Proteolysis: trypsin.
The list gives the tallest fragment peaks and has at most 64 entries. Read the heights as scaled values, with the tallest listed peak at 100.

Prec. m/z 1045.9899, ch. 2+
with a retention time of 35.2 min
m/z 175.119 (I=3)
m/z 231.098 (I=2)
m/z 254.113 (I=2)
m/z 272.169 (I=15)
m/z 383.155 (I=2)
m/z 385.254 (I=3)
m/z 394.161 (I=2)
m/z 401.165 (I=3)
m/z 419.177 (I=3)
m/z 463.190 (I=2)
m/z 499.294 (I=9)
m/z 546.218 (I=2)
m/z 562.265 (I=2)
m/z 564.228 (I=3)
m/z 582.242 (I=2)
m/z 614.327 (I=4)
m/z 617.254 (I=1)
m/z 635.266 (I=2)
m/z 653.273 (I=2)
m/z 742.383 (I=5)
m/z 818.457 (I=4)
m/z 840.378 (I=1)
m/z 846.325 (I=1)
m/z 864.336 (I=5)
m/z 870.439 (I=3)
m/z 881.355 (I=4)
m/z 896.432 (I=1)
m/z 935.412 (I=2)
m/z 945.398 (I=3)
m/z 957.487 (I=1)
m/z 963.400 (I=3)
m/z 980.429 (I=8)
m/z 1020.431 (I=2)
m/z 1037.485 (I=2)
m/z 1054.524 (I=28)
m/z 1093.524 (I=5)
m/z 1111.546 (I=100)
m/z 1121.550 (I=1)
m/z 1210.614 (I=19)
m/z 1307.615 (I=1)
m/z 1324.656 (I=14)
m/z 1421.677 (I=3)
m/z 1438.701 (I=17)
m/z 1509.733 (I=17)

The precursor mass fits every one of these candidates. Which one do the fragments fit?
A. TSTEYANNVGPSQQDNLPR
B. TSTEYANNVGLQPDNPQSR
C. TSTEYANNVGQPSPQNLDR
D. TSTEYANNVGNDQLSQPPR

A, peptide TSTEYANNVGPSQQDNLPR.

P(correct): 99%
What each peak is: 175.12 y1, 231.10 internal-TE, 272.17 y2, 385.25 y3, 394.16 internal-TEY, 401.17 b4-H2O, 419.18 b4, 463.19 internal-YANN, 499.29 y4, 564.23 b5-H2O, 582.24 b5, 614.33 y5, 635.27 b6-H2O, 653.27 b6, 742.38 y6, 864.34 b8-NH3, 870.44 y7, 881.36 b8, 963.40 b9-NH3, 980.43 b9, 1020.43 b10-NH3, 1037.49 precursor-NH3++, 1054.52 y9, 1093.52 y10-H2O, 1111.55 y10, 1210.61 y11, 1307.62 y12-NH3, 1324.66 y12, 1421.68 y13-NH3, 1438.70 y13, 1509.73 y14